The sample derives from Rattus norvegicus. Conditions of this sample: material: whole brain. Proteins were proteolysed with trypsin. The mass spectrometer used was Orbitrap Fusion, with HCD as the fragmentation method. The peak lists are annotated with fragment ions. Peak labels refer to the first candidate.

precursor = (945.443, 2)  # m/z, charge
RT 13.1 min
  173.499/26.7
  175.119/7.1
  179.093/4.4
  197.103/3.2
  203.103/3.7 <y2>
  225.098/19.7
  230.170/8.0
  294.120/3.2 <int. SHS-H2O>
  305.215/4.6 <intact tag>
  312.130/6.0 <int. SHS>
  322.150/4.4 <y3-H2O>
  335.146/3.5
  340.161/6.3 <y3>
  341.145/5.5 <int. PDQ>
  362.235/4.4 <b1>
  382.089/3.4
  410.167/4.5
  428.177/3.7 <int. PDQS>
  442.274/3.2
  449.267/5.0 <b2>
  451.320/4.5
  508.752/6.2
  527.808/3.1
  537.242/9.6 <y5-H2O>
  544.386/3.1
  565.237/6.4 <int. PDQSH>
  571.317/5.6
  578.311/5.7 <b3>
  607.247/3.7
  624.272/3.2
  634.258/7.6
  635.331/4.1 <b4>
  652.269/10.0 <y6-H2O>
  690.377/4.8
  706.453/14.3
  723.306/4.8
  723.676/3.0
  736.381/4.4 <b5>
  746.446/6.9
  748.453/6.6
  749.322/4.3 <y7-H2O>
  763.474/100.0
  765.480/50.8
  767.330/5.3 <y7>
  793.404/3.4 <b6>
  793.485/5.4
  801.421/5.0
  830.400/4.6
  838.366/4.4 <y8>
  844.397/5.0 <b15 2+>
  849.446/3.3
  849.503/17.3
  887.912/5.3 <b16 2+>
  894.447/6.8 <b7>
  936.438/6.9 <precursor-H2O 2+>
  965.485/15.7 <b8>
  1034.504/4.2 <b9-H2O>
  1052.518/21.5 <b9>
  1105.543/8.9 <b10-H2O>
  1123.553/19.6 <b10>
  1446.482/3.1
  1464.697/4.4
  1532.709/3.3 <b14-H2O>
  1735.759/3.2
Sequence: (+304.21)-GSEGTGTASAPDQSHSP (99%)
Mods: a TMTpro tag on the N-terminus
Formula: C70[13C]7H121N21[15N]2O32
Monoisotopic mass: 1888.8724 Da
Backbone bonds with an ion: 13 of 16